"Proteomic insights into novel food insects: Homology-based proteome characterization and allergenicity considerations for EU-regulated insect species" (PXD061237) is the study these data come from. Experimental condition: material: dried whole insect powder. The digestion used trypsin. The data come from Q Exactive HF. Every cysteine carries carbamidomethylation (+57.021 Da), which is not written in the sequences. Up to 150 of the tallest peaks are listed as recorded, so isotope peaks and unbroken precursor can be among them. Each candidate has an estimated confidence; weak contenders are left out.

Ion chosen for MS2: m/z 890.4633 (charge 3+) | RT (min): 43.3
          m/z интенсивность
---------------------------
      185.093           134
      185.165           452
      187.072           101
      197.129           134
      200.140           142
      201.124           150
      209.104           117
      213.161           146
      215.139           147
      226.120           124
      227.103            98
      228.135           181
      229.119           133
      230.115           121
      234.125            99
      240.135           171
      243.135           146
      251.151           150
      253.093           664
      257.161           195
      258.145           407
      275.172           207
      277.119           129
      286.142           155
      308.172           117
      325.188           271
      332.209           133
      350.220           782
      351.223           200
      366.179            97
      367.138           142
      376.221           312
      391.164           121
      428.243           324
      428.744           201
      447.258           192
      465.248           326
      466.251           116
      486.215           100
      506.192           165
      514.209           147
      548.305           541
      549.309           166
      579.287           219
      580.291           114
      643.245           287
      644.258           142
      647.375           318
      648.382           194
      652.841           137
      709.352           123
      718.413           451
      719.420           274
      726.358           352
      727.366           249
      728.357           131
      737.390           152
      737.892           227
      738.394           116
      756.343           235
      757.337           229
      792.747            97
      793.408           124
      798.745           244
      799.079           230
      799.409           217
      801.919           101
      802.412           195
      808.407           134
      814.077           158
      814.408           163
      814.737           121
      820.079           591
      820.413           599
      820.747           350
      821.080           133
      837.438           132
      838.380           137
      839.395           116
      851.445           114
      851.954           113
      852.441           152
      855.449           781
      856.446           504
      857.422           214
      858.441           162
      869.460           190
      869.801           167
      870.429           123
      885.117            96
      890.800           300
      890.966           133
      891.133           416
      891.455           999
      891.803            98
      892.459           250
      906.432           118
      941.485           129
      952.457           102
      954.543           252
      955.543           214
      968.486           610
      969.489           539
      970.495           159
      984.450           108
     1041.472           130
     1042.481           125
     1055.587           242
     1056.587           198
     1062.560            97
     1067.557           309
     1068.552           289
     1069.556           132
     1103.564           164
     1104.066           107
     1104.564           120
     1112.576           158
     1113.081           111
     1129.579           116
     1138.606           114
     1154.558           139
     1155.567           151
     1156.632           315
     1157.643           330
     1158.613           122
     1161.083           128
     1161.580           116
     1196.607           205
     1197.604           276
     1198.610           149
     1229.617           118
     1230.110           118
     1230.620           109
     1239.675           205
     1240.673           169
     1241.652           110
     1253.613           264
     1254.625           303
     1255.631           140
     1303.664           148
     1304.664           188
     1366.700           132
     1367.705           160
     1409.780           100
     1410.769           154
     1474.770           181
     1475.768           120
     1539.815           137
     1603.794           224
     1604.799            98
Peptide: VIHDNFEIVEGLM[Oxidation]TTVHAVTATQK
Est. probability: 99%
Chemical formula: C117H189N31O38S | Calculated mass: 2668.3531 Da | Precursor mass error: +5.6 ppm | Intensity explained: 54% | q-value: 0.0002 | From protein: Glyceraldehyde-3-phosphate dehydrogenase (H8YU84) | Location: 160-183 | Order not fixed by the main ion series: V1-I2, E7-I8, Q23-K24
Annotated peaks: {"275.172": "y2", "376.221": "y3", "447.258": "y4", "548.305": "y5", "647.375": "y6", "718.413": "y7", "428.243": "y8(2+)", "954.543": "y9", "1055.587": "y10", "1156.632": "y11", "1303.664": "y12", "737.390": "y14(2+)", "801.919": "y15(2+)", "851.445": "y16(2+)", "213.161": "b2", "350.220": "b3", "465.248": "b4", "579.287": "b5", "726.358": "b6", "968.486": "b8", "1067.557": "b9", "1196.607": "b10", "1253.613": "b11", "1366.700": "b12", "257.161": "y2-H2O", "258.145": "y2-NH3", "1138.606": "y11-H2O", "1239.675": "y12-CH4SO", "1409.780": "y14-CH4SO", "332.209": "b3-H2O", "838.380": "b7-NH3", "1103.564": "b20-NH3(2+)", "185.165": "a2", "187.072": "int(EG)", "201.124": "int(TV)", "209.104": "int(HA)", "215.139": "int(EI-CO)", "229.119": "int(VE)", "230.115": "int(TQ)", "243.135": "int(EI)", "251.151": "int(IH)", "253.093": "int(HD)", "277.119": "int(FE)", "286.142": "int(VEG)", "308.172": "int(VHA)", "366.179": "int(IHD)", "367.138": "int(HDN)", "391.164": "int(NFE)", "506.192": "int(DNFE)", "514.209": "int(HDNF)", "351.223": "b3 M+1", "428.744": "y8(2+) M+1", "466.251": "b4 M+1", "549.309": "y5 M+1", "580.291": "b5 M+1", "648.382": "y6 M+1", "719.420": "y7 M+1", "727.366": "b6 M+1", "737.892": "y14(2+) M+1", "738.394": "y14(2+) M+2", "955.543": "y9 M+1", "969.489": "b8 M+1", "970.495": "b8 M+2", "1056.587": "y10 M+1", "1068.552": "b9 M+1", "1069.556": "b9 M+2", "1104.066": "b20-NH3(2+) M+1", "1104.564": "b20-NH3(2+) M+2", "1157.643": "y11 M+1", "1197.604": "b10 M+1", "1198.610": "b10 M+2", "1240.673": "y12-CH4SO M+1", "1254.625": "b11 M+1", "1255.631": "b11 M+2", "1304.664": "y12 M+1", "1367.705": "b12 M+1"}